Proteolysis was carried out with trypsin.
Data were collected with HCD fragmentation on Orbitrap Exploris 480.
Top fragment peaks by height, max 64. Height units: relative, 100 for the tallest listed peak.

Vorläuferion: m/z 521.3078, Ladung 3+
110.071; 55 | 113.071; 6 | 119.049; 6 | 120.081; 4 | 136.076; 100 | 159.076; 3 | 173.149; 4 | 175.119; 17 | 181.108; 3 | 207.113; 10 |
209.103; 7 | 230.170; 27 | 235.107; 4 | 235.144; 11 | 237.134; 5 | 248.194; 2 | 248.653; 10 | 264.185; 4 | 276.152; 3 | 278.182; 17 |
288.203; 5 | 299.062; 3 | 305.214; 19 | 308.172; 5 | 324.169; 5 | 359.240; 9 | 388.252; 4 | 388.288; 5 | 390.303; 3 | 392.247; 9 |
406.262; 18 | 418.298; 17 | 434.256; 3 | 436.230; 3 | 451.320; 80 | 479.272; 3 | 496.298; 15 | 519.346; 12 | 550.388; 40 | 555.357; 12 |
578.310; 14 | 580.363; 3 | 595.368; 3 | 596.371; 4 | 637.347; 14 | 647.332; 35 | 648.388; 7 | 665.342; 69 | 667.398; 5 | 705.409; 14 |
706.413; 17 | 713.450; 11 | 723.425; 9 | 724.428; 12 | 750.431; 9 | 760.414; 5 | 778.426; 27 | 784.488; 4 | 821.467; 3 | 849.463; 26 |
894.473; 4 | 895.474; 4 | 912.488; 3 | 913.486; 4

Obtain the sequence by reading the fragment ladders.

Precursor (3+) at m/z 521.3078: neutral mass 1560.902 Da.

y series (read from the C-terminus; start 19.018, water plus a proton):
y1 451.320: +432.302 = K(+304.21)
y2 550.388: +99.068 = V
y3 713.450: +163.062 = Y
y4 784.488: +71.038 = A
From the final y ion to the whole peptide (MH+): 777.42 = a gap, left open

b series, read from the N-terminus, beginning at a proton (1.007):
b1 392.247: +391.240 = S with the terminal +304.21
b? 578.310: +186.063 = a gap that may be W, or A + D, or E + G (this step gives no order)
b? 665.342: +87.032 = S
b? 778.426: +113.084 = L/I
b? 849.463: +71.037 = A
Beyond the last b ion, up to the whole peptide (MH+, less water): 694.44 = a gap, left open

Putting the steps together: [TMTpro]-S[186.063]SLAYVK[TMTpro]. This is not a full sequence. Read L as L or I.

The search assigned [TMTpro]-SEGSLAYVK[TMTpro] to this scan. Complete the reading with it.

The gap of 186.063 is EG, calculated 186.064.
Whole peptide: calculated 1560.901 Da, measured 1560.902.

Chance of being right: 0.99
Identified fragments: y1 (451.32), y2 (550.39), y3 (713.45), y4 (784.49), b1 (392.25), b3 (578.31), b4 (665.34), b5 (778.43), b6 (849.46), b4-18 (647.33), b5-18 (760.41), a4 (637.35), a5 (750.43), a6 (821.47), internal-AY-28 (207.11), internal-AY (235.11), Y immonium (136.08), cleaved tag (305.21)
Apparently also in the isolation window: [TMTpro]-TLEGMGAVHALR (3+), giving y1 (175.12), y2 (288.20), y3 (359.24), y4 (496.30), b2 (519.35), y5 (595.37), b3 (648.39), b4 (705.41), y7 (723.43)